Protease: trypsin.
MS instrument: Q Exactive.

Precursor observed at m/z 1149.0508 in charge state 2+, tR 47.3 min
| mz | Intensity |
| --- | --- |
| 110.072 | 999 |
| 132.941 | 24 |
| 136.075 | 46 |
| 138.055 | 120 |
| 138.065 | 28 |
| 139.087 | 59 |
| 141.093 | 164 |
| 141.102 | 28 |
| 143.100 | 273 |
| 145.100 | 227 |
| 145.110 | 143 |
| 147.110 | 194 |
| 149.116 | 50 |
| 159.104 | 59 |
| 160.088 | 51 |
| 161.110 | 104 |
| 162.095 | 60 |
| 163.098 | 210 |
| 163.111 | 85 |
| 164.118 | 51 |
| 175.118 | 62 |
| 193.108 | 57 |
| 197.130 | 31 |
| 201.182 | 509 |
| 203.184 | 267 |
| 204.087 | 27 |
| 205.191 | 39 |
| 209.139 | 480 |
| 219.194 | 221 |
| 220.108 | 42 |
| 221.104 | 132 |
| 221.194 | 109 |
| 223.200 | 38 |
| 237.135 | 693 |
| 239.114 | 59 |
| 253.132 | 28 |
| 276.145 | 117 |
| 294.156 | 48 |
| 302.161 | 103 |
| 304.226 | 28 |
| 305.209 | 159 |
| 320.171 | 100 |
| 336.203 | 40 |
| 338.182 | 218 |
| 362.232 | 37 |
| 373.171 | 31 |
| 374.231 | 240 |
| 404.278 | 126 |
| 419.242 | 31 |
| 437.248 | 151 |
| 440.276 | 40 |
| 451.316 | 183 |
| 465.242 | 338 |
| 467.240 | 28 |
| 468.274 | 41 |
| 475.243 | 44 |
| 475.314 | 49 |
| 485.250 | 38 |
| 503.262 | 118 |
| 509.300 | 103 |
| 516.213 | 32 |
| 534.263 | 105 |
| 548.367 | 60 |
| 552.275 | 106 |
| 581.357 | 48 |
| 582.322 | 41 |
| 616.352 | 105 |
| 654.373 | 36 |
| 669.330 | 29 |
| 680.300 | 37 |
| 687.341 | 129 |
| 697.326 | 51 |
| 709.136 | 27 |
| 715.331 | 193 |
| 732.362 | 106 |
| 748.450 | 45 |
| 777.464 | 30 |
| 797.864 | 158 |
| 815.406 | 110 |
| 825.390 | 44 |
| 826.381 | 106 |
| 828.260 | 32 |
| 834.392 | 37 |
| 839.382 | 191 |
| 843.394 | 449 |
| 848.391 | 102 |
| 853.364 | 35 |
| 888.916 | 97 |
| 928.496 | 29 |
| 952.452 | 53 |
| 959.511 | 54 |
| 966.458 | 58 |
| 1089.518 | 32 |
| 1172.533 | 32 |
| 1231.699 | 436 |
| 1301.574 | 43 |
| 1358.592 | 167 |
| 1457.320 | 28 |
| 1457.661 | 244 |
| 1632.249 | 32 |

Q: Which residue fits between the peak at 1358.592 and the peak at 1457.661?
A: The distance between the peaks is 99.069, which fits the residue mass of valine (V), 99.068.

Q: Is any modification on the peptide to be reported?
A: Yes, the following: an iTRAQ 8-plex tag on the N-terminus and carbamidomethylation on C1.

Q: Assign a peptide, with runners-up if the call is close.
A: [iTRAQ8plex]-C[Carbamidomethyl]SYQPTMEGVHTVHVTF
P(correct): 0.99

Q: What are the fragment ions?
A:
- imm H, 110.072
- imm Y, 136.075
- int(GVH), 294.156
- intact tag, 305.209
- int(VHT-H2O), 320.171
- int(VHV), 336.203
- int(VHT), 338.182
- a1, 437.248
- b1, 465.242
- y4-H2O, 485.250
- y4, 503.262
- int(PTMEG), 516.213
- b2-H2O, 534.263
- b2, 552.275
- a3, 687.341
- b3-H2O, 697.326
- b3, 715.331
- b11²⁺, 797.864
- b4-H2O, 825.390
- b12-H2O²⁺, 839.382
- b4, 843.394
- b12²⁺, 848.391
- b13-H2O²⁺, 888.916
- b14²⁺, 966.458
- b7, 1172.533
- b8, 1301.574
- b9, 1358.592
- b10, 1457.661